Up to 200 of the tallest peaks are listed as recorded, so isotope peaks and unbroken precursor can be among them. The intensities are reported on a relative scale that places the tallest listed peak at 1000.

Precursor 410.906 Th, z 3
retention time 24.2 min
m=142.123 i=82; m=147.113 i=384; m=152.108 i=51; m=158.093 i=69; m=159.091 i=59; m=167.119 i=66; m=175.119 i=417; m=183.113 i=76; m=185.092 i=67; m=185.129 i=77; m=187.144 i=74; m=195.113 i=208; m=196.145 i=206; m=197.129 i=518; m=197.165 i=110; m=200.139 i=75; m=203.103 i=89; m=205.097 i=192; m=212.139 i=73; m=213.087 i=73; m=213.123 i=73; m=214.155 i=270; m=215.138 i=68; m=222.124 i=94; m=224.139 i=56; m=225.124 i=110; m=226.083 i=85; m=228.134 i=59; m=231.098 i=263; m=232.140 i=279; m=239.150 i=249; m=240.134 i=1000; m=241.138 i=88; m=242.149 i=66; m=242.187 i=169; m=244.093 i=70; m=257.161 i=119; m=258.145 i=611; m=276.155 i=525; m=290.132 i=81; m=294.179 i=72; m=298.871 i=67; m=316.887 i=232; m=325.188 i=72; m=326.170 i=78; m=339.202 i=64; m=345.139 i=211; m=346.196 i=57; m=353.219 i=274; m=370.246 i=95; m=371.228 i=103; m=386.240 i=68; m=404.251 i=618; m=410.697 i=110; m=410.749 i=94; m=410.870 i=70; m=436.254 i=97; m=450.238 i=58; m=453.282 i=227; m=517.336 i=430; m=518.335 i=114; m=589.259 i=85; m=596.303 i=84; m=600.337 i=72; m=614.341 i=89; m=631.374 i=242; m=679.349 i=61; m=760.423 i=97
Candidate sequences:
1. KQLTENLKEK [0.99]
Modified residues: none | Molecular formula: C53H95N15O18 | Explained intensity: 66% | Cleavages seen: 8 of 9 | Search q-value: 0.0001 | Taxon: Equus caballus | Order taken from the database: K1-Q2
Fragment assignments: 147.113 (y1), 187.144 (int(LT-CO)), 197.129 (int(LT-H2O)), 200.139 (int(NL-CO)), 203.103 (int(TE-CO)), 213.087 (int(TE-H2O)), 214.155 (int(QL-CO)), 215.138 (int(LT)), 226.083 (int(EN-H2O)), 228.134 (int(NL)), 231.098 (int(TE)), 239.150 (b2-H2O), 240.134 (b2-NH3), 241.138 (b2-NH3 M+1), 242.149 (int(QL)), 242.187 (int(LK)), 244.093 (int(EN)), 257.161 (b2), 258.145 (y2-H2O), 276.155 (y2), 345.139 (int(TEN)), 353.219 (b3-NH3), 370.246 (b3), 371.228 (int(LKE)), 386.240 (y3-H2O), 404.251 (y3), 453.282 (b4-H2O), 517.336 (y4), 518.335 (y4 M+1), 600.337 (b5), 631.374 (y5), 760.423 (y6)

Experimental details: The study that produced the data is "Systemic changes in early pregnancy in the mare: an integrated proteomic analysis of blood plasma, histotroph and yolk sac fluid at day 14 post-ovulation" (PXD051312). The sample was sourced from Equus caballus. Enzymatic digestion was performed using trypsin. Which fragmentation method? HCD.